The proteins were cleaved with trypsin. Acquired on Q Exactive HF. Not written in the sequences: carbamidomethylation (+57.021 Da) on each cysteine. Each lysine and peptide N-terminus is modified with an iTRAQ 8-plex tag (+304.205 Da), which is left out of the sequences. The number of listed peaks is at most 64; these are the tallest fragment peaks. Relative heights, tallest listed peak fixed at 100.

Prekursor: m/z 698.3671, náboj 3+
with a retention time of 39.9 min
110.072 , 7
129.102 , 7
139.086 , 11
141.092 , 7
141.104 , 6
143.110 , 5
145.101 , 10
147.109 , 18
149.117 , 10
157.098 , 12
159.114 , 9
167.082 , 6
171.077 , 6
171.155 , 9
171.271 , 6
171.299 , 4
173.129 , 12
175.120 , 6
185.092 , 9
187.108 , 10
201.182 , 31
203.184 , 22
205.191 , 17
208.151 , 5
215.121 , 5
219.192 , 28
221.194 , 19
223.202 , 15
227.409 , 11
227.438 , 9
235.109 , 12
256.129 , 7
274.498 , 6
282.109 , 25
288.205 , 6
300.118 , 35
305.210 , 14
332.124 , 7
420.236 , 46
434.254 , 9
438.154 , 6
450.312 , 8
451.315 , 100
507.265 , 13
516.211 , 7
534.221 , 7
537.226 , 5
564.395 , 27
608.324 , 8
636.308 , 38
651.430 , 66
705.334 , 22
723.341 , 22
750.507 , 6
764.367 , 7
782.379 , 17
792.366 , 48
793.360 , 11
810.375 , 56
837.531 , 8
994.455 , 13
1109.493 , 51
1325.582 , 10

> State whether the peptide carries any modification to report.
No reportable modification.

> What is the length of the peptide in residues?
Its length is 14 residues.

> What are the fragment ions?
157.098 [internal SP-CO] | 185.092 [internal SP] | 187.108 [internal SV] | 282.109 [internal PSD-H2O] | 300.118 [internal PSD] | 305.210 [whole tag] | 420.236 [b1] | 451.315 [y1] | 507.265 [b2] | 564.395 [y2] | 608.324 [a3] | 636.308 [b3] | 651.430 [y3] | 705.334 [b4-H2O] | 723.341 [b4] | 750.507 [y4] | 782.379 [a5] | 792.366 [b5-H2O] | 810.375 [b5] | 837.531 [y5] | 994.455 [b7] | 1109.493 [b8] | 1325.582 [b10-H2O]

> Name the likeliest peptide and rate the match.
DSESSPSDFSVSLK
Confidence: confident, 99%
Competing matches: none close

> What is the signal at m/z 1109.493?
The signal at m/z 1109.493 corresponds to b8, namely the first 8 residues (DSESSPSD), charge 1+.

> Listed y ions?
y1, y2, y3, y4 and y5.

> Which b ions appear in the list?
b1, b2, b3, b4, b5, b7 and b8.